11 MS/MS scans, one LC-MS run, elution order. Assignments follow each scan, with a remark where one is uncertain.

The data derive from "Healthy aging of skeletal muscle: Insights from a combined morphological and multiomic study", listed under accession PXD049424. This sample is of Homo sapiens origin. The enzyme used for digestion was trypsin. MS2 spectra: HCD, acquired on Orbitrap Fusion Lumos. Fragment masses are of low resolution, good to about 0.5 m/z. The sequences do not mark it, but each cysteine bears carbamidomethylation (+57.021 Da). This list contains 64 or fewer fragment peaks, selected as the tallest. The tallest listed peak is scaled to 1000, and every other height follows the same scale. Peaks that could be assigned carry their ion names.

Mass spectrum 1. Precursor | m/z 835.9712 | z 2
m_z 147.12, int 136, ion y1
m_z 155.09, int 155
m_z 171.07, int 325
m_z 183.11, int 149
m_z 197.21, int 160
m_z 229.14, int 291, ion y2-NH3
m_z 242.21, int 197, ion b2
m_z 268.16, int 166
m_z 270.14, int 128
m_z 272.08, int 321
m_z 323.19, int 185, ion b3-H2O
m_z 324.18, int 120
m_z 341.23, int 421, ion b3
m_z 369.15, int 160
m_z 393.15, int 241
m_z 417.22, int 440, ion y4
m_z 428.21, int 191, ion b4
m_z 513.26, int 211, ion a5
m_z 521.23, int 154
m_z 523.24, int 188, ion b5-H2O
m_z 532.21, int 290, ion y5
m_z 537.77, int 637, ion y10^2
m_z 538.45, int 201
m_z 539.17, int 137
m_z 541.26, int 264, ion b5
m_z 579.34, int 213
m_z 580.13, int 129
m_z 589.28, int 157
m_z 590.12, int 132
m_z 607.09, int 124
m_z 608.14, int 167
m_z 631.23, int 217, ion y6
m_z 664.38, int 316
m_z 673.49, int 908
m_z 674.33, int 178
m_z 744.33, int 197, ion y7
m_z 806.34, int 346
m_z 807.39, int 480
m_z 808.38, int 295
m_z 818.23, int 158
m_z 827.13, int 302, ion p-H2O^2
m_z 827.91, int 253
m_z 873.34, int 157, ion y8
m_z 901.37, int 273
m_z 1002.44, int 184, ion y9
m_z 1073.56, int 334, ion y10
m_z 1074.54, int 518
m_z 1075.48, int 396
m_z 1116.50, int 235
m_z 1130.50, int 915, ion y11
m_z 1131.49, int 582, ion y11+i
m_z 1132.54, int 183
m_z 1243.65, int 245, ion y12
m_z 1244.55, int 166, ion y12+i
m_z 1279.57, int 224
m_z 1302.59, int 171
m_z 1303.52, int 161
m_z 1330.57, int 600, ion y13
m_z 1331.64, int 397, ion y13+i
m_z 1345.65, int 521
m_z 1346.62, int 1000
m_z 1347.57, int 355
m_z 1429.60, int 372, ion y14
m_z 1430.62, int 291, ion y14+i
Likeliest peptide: KLVSIGAEEIVDGNVK
How sure: confident
PTMs: none
Chemical formula: C73H127N19O25

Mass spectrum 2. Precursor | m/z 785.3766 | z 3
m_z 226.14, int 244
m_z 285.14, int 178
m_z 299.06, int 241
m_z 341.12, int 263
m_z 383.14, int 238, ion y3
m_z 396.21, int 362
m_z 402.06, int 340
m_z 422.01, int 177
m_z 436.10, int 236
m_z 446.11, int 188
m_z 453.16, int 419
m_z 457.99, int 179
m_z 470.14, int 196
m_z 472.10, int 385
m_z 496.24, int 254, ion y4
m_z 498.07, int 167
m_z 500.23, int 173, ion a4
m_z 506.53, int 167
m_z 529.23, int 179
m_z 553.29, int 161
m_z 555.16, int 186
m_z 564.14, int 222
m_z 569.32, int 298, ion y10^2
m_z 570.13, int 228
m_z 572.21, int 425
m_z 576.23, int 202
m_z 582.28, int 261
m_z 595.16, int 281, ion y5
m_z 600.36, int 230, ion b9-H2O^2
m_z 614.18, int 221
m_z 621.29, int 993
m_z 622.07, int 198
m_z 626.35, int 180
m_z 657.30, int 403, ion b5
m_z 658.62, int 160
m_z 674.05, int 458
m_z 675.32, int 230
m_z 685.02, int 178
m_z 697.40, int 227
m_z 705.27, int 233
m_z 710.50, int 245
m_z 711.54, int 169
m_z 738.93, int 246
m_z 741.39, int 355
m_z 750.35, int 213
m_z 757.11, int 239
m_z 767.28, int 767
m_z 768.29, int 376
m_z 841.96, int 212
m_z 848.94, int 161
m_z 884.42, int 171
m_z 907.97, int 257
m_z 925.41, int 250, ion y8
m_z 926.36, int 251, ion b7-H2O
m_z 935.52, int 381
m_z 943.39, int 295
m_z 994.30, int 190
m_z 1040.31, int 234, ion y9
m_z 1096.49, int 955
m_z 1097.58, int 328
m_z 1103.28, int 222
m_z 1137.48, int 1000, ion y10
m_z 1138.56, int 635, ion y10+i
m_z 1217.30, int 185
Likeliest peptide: NYLHEWTCLPDQSDVIHAR
How sure: possible
Next best: NYLHQWTCLPDQSDVIHAR via the M+1 peak, unlikely
More than one sequence is compatible with the scan.

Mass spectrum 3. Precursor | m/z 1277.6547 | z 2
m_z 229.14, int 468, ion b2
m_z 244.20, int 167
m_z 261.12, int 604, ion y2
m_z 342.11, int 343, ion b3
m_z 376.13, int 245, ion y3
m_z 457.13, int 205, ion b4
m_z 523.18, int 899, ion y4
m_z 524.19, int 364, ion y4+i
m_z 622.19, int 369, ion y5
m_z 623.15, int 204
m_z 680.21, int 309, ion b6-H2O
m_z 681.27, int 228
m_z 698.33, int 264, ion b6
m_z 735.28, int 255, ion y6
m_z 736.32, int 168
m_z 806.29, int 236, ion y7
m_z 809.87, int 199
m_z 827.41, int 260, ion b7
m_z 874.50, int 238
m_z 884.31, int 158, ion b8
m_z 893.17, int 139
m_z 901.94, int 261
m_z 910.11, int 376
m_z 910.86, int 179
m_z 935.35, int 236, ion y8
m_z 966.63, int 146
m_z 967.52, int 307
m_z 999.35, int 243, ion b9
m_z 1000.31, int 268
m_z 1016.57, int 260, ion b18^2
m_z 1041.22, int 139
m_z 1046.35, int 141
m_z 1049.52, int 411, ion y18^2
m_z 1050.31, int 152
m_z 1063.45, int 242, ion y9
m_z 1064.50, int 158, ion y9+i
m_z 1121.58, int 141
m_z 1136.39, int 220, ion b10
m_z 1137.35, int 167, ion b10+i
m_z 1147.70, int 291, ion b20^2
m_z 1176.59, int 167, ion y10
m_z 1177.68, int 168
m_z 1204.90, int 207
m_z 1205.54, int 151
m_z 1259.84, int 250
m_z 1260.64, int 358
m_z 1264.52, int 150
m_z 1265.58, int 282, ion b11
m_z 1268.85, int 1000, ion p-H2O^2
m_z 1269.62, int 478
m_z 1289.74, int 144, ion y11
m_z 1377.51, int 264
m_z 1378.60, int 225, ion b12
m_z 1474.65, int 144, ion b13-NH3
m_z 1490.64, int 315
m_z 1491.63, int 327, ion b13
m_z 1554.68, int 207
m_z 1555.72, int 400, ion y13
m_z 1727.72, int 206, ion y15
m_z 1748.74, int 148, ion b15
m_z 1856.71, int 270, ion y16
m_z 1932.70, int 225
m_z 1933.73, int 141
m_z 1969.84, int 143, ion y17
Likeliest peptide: NNIDKLEGDHQ(deam)LIQEALVFDNK
How sure: likely
Next best: NNIDKLEGDHQLIQEALVFDNK via the M+1 peak, unlikely
A deamidated peptide is hard to tell from a heavier isotope of the unmodified one.
Protein match: Alpha-actinin-2 (ACTN2, P35609)

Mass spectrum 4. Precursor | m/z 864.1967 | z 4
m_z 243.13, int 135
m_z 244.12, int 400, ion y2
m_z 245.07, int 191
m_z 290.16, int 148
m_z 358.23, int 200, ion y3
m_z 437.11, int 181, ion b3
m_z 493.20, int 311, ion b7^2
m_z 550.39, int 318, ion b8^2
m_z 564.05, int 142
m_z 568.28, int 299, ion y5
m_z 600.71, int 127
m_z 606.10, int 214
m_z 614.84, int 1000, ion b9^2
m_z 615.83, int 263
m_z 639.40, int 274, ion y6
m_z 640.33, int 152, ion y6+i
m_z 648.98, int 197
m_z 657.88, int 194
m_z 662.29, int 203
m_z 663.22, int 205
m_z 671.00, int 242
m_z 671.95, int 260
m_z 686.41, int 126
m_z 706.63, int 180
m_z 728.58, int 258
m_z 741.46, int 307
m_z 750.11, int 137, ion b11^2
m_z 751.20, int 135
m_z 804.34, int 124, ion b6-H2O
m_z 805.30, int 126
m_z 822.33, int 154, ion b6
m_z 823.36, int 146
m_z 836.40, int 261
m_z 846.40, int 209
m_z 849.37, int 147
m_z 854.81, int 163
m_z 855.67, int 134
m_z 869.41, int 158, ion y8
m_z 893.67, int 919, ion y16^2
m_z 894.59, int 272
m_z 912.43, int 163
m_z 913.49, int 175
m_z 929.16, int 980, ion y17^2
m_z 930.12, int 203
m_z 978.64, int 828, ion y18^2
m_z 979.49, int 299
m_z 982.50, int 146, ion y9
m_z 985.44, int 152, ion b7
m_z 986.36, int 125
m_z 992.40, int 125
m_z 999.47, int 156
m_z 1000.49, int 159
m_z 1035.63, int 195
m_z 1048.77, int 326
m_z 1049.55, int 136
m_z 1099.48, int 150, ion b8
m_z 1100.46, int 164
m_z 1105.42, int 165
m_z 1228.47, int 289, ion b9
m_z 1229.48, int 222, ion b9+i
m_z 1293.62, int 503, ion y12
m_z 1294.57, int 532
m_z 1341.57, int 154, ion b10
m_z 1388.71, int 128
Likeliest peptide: IWHHTFYNELR(cit)VAPEEHPTLLTEAPLNPK
How sure: probable
PTMs: citrullination on R11
Chemical formula: C160H237N41O45

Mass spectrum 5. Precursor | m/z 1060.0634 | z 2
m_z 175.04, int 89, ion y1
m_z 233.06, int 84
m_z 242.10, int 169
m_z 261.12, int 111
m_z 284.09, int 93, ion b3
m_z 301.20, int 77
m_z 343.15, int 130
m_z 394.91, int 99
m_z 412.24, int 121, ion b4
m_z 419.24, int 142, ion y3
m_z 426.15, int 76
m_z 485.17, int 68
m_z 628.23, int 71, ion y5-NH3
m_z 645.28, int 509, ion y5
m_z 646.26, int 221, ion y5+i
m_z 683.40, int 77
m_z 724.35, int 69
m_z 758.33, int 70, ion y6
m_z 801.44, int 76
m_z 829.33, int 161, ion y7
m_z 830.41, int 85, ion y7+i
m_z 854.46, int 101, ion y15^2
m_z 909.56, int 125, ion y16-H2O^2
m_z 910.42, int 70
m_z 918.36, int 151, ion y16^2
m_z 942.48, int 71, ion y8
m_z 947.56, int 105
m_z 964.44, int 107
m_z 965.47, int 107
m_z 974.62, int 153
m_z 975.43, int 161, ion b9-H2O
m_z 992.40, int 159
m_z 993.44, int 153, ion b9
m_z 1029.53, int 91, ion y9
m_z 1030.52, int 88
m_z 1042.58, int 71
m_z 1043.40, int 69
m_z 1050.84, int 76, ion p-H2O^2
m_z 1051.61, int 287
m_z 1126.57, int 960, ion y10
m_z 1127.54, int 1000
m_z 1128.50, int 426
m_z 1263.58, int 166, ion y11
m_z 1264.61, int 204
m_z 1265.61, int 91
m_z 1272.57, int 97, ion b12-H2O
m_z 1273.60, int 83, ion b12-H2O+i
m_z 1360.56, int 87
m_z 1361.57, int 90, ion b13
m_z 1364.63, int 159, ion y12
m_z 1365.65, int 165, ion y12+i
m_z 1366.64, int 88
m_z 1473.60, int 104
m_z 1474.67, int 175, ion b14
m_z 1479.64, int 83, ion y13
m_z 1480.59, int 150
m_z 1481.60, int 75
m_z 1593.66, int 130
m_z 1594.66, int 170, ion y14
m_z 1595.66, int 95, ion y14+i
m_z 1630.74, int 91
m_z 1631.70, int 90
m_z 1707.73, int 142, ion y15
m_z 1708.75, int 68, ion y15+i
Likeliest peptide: VAIQLN(deam)DTHPSLAIPELMR
How sure: possible

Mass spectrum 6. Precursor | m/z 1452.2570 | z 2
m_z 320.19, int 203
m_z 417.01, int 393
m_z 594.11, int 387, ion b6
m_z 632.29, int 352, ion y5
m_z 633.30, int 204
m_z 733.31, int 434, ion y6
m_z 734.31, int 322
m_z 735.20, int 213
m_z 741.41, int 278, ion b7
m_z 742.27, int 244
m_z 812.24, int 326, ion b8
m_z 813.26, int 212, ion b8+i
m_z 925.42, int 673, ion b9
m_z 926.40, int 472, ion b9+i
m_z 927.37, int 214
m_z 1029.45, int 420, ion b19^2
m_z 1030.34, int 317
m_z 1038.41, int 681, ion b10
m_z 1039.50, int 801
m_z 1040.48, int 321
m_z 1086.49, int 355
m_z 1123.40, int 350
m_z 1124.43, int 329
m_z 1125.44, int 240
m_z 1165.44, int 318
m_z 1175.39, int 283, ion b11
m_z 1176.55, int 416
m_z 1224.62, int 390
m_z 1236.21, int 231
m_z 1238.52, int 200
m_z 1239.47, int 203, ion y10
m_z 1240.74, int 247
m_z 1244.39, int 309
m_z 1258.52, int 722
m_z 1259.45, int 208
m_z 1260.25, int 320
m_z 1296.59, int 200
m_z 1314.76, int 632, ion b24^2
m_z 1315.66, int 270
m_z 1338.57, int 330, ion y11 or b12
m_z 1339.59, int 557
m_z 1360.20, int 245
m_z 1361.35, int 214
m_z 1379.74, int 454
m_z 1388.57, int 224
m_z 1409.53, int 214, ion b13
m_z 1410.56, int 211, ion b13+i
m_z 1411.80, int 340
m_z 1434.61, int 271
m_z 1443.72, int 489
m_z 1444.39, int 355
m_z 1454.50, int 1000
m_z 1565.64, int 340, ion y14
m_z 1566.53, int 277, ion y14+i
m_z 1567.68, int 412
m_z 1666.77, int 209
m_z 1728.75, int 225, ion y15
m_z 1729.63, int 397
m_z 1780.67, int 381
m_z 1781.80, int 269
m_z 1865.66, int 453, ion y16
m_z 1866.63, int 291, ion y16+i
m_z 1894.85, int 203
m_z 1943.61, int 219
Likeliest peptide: GKAEAHFALIHYAGVVDYN(deam)ITGWLEK
How sure: probable
PTMs: deamidation on N19
Chemical formula: C136H199N33O38
Protein match: Myosin-2 (MYH2, Q9UKX2)

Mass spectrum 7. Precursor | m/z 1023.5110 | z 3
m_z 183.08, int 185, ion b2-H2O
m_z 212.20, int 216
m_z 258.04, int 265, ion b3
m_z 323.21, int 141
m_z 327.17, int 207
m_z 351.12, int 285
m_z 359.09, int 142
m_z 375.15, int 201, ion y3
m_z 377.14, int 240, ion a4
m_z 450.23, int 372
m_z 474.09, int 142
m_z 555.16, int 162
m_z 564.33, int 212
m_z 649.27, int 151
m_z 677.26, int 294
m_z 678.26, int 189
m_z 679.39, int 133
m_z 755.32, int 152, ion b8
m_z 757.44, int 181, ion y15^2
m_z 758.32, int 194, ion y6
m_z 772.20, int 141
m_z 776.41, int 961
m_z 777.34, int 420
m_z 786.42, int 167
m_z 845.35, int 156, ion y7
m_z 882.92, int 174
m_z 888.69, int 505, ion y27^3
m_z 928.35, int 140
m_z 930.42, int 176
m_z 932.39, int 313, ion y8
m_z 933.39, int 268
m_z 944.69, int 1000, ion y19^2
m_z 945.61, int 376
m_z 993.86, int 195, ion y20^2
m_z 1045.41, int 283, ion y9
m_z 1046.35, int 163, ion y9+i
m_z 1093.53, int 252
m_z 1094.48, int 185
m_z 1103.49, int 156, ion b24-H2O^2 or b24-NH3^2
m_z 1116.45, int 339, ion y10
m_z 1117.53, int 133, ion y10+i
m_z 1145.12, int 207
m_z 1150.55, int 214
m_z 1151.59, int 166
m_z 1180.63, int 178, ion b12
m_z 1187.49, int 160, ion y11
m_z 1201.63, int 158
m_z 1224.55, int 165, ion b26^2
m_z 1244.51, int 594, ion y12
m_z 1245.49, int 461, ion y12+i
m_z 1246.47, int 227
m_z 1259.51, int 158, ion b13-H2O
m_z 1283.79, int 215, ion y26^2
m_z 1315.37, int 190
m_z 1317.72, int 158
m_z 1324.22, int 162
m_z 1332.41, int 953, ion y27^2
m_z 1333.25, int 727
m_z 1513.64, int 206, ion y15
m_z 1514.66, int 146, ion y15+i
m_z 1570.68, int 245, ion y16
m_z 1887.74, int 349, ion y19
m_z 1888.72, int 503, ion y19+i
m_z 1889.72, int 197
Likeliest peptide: EAGFPPGVVNIVPGYGPTAGAAISSHMDIDK via the M+1 peak
How sure: probable
PTMs: none
Chemical formula: C137H211N35O43S
Protein match: Aldehyde dehydrogenase 1A1 (ALDH1A1, P00352)

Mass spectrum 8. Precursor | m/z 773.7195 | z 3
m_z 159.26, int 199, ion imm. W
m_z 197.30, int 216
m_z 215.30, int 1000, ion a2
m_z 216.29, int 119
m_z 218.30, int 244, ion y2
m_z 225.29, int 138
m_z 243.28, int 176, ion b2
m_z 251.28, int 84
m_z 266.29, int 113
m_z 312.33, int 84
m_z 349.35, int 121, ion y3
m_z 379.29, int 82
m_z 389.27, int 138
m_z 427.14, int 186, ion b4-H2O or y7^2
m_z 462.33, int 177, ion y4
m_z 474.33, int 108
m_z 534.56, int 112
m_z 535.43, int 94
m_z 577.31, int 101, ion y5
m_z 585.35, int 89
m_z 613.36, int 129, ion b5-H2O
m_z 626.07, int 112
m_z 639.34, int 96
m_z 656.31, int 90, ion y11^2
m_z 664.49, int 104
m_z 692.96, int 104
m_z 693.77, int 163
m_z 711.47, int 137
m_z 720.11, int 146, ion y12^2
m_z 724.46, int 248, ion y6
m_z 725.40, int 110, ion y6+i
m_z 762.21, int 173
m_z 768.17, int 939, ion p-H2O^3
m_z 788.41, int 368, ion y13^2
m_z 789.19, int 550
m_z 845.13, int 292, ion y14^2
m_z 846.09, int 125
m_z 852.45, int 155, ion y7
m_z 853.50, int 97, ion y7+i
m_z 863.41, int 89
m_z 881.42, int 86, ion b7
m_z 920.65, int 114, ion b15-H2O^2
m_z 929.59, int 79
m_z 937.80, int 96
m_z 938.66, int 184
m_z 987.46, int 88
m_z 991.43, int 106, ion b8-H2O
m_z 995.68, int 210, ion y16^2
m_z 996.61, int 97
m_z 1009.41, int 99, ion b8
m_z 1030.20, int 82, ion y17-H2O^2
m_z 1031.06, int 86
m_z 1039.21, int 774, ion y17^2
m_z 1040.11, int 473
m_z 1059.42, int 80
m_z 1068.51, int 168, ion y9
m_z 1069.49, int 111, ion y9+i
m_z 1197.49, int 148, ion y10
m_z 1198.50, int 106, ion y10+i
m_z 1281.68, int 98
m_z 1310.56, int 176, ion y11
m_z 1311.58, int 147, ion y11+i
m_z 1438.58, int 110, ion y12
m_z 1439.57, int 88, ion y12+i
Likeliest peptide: ELSDWIHQLESEKFDLMAK
How sure: confident
PTMs: none
Chemical formula: C104H159N25O33S
Protein match: Troponin T, slow skeletal muscle (TNNT1, P13805)

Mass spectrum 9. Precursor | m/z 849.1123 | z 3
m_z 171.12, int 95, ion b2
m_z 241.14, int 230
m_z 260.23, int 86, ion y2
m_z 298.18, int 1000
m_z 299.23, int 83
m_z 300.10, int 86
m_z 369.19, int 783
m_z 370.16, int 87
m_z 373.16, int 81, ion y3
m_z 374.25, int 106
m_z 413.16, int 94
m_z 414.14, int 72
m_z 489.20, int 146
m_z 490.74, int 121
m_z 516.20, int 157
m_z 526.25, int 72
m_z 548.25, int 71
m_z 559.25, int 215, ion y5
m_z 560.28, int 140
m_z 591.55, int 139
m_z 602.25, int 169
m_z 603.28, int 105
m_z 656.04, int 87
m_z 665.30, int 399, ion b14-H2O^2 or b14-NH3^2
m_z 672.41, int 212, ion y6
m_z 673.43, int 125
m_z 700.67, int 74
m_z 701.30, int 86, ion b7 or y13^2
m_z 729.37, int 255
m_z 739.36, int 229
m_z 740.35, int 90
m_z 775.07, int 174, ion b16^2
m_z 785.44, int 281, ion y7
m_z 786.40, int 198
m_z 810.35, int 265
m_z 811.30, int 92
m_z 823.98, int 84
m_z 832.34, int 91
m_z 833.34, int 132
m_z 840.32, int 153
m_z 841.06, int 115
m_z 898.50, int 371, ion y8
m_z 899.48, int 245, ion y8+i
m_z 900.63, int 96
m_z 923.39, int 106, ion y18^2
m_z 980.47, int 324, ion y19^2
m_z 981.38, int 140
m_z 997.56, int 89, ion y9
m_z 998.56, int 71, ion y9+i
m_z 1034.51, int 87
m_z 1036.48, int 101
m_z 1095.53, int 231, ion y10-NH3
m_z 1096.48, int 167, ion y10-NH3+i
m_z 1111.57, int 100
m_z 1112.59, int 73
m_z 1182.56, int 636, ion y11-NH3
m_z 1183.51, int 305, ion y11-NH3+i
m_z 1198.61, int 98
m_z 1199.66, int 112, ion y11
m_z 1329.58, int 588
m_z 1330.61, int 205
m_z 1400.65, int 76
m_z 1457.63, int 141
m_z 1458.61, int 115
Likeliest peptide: VATAQDDITGDGTTSN(deam)VLIIGELLK
How sure: possible
Next best: VATAQ(deam)DDITGDGTTSNVLIIGELLK, unlikely; VATAQDDITGDGTTSNVLIIGELLK via the M+1 peak, unlikely

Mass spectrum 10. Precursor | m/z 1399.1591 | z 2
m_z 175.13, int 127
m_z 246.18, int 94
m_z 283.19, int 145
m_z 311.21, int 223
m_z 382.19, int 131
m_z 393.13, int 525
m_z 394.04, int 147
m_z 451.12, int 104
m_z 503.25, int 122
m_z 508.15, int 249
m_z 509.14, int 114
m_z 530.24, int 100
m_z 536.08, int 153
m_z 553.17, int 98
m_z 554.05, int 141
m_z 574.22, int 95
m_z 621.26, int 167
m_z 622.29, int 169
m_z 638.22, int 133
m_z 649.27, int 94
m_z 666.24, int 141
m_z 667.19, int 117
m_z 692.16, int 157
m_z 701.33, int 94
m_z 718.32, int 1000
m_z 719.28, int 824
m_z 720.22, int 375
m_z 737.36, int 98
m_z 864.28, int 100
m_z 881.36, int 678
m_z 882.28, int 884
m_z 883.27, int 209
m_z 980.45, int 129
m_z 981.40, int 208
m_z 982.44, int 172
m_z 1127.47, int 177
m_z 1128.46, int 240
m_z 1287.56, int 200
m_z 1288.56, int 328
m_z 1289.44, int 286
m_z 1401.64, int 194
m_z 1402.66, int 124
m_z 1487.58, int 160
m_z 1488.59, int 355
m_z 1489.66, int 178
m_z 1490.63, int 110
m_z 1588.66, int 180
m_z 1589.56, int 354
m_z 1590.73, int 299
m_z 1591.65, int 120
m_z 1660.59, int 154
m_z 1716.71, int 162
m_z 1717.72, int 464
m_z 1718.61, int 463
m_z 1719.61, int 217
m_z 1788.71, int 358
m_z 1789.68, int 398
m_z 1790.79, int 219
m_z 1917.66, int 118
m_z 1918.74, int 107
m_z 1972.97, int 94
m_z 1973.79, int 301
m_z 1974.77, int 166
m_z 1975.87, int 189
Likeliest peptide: unidentified

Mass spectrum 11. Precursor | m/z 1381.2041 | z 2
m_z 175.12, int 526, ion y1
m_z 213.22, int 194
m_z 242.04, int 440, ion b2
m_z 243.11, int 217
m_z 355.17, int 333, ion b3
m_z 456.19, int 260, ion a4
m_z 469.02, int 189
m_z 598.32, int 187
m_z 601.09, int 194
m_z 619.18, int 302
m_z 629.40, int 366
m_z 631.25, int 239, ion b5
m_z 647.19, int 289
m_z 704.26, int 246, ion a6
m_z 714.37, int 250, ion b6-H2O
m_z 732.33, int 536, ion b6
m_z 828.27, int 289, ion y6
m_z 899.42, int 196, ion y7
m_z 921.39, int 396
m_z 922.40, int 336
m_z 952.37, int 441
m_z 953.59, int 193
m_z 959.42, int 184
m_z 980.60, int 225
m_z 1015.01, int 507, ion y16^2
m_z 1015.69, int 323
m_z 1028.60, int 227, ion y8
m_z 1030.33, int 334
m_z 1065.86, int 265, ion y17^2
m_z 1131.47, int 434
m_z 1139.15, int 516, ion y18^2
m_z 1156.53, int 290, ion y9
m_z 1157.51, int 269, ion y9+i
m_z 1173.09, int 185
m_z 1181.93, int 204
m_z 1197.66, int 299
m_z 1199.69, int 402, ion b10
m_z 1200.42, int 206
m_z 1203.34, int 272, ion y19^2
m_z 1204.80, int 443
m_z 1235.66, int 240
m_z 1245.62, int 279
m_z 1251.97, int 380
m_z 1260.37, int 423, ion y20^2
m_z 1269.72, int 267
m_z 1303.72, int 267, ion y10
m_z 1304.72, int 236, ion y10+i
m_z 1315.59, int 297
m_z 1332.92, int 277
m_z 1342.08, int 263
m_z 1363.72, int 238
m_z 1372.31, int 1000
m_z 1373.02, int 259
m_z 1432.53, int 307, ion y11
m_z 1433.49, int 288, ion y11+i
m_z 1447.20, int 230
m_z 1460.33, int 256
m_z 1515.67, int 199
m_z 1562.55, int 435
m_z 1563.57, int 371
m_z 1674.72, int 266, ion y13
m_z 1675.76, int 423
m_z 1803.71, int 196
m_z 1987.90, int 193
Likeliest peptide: IKIEFTPEQIEEFKEAFMLFDR via the M+1 peak
How sure: confident
PTMs: none
Chemical formula: C129H194N28O37S
Protein match: Myosin light chain 3 (MYL3, P08590)